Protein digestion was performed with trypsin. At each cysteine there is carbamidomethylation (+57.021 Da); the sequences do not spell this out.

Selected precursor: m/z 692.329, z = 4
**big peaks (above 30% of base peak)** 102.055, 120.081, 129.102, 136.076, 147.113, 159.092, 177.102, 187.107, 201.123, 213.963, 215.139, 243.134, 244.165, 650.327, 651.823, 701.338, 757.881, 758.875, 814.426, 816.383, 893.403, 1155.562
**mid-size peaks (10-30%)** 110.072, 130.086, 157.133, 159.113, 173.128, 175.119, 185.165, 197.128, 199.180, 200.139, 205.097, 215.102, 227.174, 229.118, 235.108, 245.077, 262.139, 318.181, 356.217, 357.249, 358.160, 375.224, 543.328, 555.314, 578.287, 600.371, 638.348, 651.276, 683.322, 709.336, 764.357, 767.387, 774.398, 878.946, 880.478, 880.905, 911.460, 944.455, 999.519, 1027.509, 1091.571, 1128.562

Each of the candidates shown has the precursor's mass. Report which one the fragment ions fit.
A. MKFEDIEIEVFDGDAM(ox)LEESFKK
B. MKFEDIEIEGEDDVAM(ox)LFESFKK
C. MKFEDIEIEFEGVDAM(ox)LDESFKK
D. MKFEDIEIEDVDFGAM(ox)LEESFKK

Option D: MKFEDIEIEDVDFGAM(ox)LEESFKK. The b and y ions that match come to 10 for A, 7 for B, 7 for C and 15 for D.

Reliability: 99%
What each peak is:
120.081: immonium F
129.102: y1-H2O
147.113: y1
893.403: b7
1155.562: y10
758.875: y13(2+)
102.055: immonium E
651.823: y11(2+)
816.383: y14(2+)
651.276: b5
709.336: y12(2+)
130.086: y1-NH3
880.478: y7
358.160: internal EDI
764.357: b6
767.387: y6
578.287: y10(2+)
1091.571: y10-CH4SO
1027.509: y8
880.905: y15(2+)
356.217: internal IEI
638.348: y5